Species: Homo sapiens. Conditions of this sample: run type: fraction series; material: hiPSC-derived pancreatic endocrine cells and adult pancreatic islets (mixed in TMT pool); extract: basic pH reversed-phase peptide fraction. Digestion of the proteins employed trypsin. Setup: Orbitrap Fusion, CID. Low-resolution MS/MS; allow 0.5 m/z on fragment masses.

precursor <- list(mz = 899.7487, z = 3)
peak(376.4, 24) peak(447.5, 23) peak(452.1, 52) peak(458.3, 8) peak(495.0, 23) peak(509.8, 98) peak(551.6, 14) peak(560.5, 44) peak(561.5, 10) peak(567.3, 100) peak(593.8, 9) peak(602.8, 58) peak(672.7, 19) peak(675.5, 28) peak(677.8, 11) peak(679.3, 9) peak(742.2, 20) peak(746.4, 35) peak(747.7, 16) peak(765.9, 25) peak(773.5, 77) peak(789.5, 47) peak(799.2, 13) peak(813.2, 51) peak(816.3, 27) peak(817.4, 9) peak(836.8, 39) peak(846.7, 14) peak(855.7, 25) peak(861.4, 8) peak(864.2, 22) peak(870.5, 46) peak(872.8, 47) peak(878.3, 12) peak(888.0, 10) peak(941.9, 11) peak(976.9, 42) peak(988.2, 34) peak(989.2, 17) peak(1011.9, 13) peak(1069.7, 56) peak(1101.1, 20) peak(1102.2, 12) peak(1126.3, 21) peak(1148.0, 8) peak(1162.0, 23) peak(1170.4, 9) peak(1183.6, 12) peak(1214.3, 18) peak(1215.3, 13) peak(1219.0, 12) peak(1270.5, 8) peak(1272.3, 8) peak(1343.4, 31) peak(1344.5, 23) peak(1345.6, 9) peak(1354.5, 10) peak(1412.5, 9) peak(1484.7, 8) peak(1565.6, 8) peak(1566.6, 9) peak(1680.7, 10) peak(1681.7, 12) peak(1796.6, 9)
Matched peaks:
376.4 y1
447.5 y2
560.5 y3
675.5 y4
746.4 y5
452.1 y6++
509.8 y7++
567.3 y8++
602.8 y9++
1354.5 y10
677.8 y10++
742.2 y11++
799.2 y12++
855.7 y13++
941.9 y15++
1170.4 y18++
679.3 b3
816.3 b4
495.0 b6++
551.6 b7++
1343.4 b9
672.7 b9++
747.7 b10++
1565.6 b11
1680.7 b12
976.9 b14++
1011.9 b15++
1069.7 b16++
1126.3 b17++
561.5 y3 M+1
817.4 b4 M+1
1344.5 b9 M+1
1566.6 b11 M+1
1681.7 b12 M+1
Peptide call: [+229.1629]-EC[+57.0215]C[+57.0215]HGDLLEC[+47.9847]ADDRADLAK[+229.1629]
Confidence: good, 90%
Other contenders: none found
Theoretical neutral mass: 2696.2246 Da | Bond coverage: 16 of 18 | Stretches of unproven order: G5-D6